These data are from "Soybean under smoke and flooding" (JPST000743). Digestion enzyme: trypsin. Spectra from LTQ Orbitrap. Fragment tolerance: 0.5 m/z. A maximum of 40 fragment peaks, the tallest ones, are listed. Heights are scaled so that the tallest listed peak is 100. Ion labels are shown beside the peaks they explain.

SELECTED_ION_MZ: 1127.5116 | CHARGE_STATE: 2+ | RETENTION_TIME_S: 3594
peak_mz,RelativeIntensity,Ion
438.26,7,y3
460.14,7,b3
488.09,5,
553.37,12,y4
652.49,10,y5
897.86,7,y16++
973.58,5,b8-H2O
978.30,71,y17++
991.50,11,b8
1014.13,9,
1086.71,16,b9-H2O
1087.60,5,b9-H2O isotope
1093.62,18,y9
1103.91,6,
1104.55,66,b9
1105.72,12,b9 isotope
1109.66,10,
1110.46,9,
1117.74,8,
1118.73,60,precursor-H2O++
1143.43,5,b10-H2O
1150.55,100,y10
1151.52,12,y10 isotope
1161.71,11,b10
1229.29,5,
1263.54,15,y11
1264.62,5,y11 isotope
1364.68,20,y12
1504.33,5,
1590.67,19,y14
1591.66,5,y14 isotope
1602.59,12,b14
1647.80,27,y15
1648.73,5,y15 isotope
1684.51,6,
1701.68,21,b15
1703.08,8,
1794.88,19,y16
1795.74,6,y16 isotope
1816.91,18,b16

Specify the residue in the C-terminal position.
K, lysine.

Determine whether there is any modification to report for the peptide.
The answer is yes: carbamidomethylation on C3 and carbamidomethylation on C18.

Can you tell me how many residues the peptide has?
The peptide has 19 residues.

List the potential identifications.
IWC[+57.0215]FGPETLGPNMVVDMC[+57.0215]K
Probability correct: 99%
Lower-ranked matches: none in contention

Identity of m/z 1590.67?
That peak, m/z 1590.67, is y14: the last 14 residues (PETLGPNMVVDMCK), charge 1+.

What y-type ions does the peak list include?
y3, y4, y5, y9, y10, y11, y12, y14, y15, y16 and y17.